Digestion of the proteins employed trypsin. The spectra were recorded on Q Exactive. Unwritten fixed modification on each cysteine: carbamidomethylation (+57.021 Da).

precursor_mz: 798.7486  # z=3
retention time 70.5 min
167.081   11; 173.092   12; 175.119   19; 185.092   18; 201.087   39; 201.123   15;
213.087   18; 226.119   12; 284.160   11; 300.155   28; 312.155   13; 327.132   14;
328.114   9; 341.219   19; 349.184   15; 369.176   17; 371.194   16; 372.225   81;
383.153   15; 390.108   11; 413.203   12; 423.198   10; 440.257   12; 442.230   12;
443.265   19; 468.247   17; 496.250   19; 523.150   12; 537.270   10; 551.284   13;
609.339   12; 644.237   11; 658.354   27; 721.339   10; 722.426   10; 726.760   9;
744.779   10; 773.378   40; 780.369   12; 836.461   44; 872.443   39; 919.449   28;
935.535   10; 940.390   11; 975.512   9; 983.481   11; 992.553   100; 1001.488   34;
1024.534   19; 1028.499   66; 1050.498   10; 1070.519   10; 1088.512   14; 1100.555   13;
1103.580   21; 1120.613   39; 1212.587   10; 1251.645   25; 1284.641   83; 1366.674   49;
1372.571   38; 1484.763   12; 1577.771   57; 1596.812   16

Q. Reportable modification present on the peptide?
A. No, there is none to report.

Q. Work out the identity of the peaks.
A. 201.12 -> a2 | 226.12 -> int(APG) | 284.16 -> int(PSV) | 300.16 -> b3 | 312.16 -> int(PDV) | 371.19 -> b4 | 372.23 -> y4 | 413.20 -> int(PSVE) | 443.27 -> y5 | 468.25 -> b5 | 658.35 -> y7 | 773.38 -> y8 | 872.44 -> y9 | 983.48 -> y10-H2O | 1001.49 -> y10 | 1100.56 -> y11 | 1284.64 -> y13 | 1484.76 -> y15

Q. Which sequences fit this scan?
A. EVAAPDVEVSLPSVEVDSQAPGAK (90%)

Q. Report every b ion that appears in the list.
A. b3, b4 and b5.

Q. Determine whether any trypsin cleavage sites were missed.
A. No.

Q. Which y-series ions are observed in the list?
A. y4, y5, y7, y8, y9, y10, y11, y13 and y15.

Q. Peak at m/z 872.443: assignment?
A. That peak, m/z 872.443, is y9: the last 9 residues (VDSQAPGAK), charge 1+.